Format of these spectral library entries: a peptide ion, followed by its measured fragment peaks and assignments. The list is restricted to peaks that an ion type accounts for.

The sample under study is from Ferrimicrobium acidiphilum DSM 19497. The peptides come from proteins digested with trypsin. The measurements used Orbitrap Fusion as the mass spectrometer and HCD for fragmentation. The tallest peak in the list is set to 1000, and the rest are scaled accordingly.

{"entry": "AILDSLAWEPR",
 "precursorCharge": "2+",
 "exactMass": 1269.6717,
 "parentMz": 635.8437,
 "mz_array": [157.1329, 175.1187, 183.1147, 185.1279, 201.1226, 229.1174, 255.1449, 272.1710, 298.1394, 298.2115, 316.1493, 387.1858, 401.2154, 413.2355, 482.2622, 500.2726, 587.2938, 658.3322, 771.4128, 858.4475, 973.4737, 1068.5585, 1086.5570],
 "intensity_array": [593, 34, 36, 341, 44, 59, 43, 349, 64, 49, 82, 91, 109, 45, 54, 55, 455, 594, 246, 462, 826, 42, 1000],
 "ion": ["a2", "y1", "internal-SL-H2O", "b2", "internal-SL", "internal-LD", "y2-NH3", "y2", "internal-LDS-H2O", "b3", "internal-LDS", "internal-DSLA", "y3", "b4", "b5-H2O", "b5", "y4", "y5", "y6", "y7", "y8", "y9-H2O", "y9"]}
Conf.: 0.99

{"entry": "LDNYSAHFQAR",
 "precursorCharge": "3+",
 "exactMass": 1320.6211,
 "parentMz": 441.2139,
 "mz_array": [136.0756, 159.0765, 175.1185, 201.1236, 229.1188, 230.0775, 250.1194, 278.1156, 329.6758, 343.1602, 365.1479, 365.1931, 374.2167, 393.1407, 408.7094, 490.2431, 521.2846, 547.2641, 595.7783, 596.2665, 604.7785, 658.3447, 729.3812, 816.4142],
 "intensity_array": [223, 65, 86, 296, 229, 396, 355, 98, 315, 61, 59, 173, 203, 57, 343, 454, 747, 492, 138, 458, 933, 664, 522, 1000],
 "ion": ["imm Y", "internal-SA", "y1", "a2", "b2", "internal-DN", "internal-NY-CO", "internal-NY", "y5++", "b3", "internal-NYS", "y6++", "y3", "internal-DNY", "y7++", "y8++", "y4", "y9++", "y10-H2O++", "y10-NH3++", "y10++", "y5", "y6", "y7"]}
Conf.: 0.99